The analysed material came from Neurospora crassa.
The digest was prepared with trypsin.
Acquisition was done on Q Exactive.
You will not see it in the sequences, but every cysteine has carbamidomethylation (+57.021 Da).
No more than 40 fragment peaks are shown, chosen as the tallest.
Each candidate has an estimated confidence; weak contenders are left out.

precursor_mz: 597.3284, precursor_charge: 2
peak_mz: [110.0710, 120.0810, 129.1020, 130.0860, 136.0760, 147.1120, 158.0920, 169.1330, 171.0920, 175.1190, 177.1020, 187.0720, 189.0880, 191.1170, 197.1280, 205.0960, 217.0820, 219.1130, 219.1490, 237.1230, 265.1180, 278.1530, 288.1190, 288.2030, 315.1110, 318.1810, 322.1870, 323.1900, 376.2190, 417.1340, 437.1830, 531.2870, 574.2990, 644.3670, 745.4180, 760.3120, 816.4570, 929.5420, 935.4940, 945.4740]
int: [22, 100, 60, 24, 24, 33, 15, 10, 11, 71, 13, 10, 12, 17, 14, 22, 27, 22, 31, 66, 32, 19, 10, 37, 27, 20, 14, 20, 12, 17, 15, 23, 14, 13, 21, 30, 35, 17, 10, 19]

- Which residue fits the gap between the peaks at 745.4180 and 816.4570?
  The spacing of 71.0390 matches alanine (A), whose residue mass is 71.0371.

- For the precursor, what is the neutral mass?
  1192.642 Da, obtained as 2 × (m/z − 1.00728).

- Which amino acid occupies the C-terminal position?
  Arginine, i.e. R.

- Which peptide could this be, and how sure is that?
  TYIATIGPTTR 99%

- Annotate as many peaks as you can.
  175.1190 [y1] | 531.2870 [y5] | 644.3670 [y6] | 745.4180 [y7] | 816.4570 [y8] | 929.5420 [y9] | 265.1180 [b2] | 158.0920 [y1-NH3] | 237.1230 [a2] | 136.0760 [Y immonium]

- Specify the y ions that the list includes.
  y1, y5, y6, y7, y8 and y9.

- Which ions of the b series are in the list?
  b2.